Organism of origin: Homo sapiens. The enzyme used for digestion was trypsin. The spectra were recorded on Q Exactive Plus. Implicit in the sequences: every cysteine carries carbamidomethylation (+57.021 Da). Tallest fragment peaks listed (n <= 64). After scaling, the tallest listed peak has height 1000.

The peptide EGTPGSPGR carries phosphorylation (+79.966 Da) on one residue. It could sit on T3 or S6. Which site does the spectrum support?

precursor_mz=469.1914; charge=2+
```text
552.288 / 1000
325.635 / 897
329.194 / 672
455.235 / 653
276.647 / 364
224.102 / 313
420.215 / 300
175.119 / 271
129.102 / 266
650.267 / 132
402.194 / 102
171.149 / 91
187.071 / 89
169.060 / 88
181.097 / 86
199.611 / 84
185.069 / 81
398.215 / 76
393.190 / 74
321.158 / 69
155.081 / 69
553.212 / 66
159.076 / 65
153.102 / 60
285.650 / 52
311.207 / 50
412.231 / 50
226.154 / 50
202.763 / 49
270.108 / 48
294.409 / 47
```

S6 bears the modification, and the peptide is EGTPGS(ph)PGR. Agreement with y6++ at 325.635, y5 at 553.212 and y6 at 650.267 is found for S6 but not for T3.

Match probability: 99%
Labelled peaks:
175.119	y1 +R
329.194	y3 +PG
553.212	y5 +GS(ph)
650.267	y6 +P
325.635	y6++
187.071	b2 +EG
398.215	y4-H3PO4
199.611	y4-H3PO4++
455.235	y5-H3PO4
552.288	y6-H3PO4
276.647	y6-H3PO4++
169.060	b2-H2O
270.108	b3-H2O
159.076	a2
155.081	int(PG)